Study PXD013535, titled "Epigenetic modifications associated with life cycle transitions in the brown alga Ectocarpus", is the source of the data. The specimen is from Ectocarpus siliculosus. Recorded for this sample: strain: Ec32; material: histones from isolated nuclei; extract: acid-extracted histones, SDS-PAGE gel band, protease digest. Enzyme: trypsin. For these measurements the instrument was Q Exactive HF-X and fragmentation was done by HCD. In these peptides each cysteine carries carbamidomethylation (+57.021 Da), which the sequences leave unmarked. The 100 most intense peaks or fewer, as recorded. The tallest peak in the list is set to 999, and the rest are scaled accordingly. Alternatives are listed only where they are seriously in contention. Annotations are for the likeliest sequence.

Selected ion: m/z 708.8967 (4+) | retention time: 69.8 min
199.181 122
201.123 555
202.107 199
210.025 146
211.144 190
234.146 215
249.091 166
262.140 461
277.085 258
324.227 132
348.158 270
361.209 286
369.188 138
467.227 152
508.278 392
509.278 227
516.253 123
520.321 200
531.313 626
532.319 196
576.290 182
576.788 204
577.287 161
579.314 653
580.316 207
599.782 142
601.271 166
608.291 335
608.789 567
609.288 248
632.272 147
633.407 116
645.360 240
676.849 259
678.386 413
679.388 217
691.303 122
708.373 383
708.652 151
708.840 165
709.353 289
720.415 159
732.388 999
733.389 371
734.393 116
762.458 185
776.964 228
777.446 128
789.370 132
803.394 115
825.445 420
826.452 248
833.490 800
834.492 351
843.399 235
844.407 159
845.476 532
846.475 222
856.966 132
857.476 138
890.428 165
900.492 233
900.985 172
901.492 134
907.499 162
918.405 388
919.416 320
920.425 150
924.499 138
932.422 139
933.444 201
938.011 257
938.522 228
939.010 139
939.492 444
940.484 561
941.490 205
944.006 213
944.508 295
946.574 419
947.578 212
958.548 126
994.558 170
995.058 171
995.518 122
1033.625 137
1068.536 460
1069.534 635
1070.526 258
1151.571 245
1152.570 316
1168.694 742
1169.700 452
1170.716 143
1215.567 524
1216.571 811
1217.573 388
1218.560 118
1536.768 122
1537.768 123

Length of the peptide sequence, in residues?
Residues: 27.

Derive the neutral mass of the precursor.
The expression (m/z − 1.00728) × 4 evaluates to 2831.558 Da.

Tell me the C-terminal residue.
K, lysine.

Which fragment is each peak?
y2 +SK 234.15
y5 +PTV 531.31
y6 +N 645.36
y7 +S 732.39
y8 +I 845.48
y9 +I 958.55
y11 +PL 1168.69
y15++ 776.96
y16++ +C 856.97
y17++ +S 900.49
y18++ +S 944.01
b5 520.32
b6 +L 633.41
b7 +E 762.46
b8 +A 833.49
b9 +L 946.57
b15 1536.77
b18++ +KPL 938.01
b19++ +I 994.56
int(PLI) 324.23
y5 iso1 532.32
y7 iso1 733.39
y7 iso2 734.39
b8 iso1 834.49
y8 iso1 846.48
y17++ iso1 900.99
y17++ iso2 901.49
y18++ iso1 944.51
b9 iso1 947.58
b19++ iso1 995.06
y11 iso1 1169.70
b15 iso1 1537.77

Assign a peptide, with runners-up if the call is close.
IGLVHLEALSSCANAKPLIISNPTVSK
ID confidence: confident
Further peaks fit a co-eluting peptide: TVM(+15.99)ENFVAFVDK, 2+, precursor 708.35. Ions: b2 201.12, y2 262.14, b3 348.16, y3 361.21, y4 508.28, y5 579.31, y6 678.39, y7 825.45, y8 939.49, y9 1068.54, y10 1215.57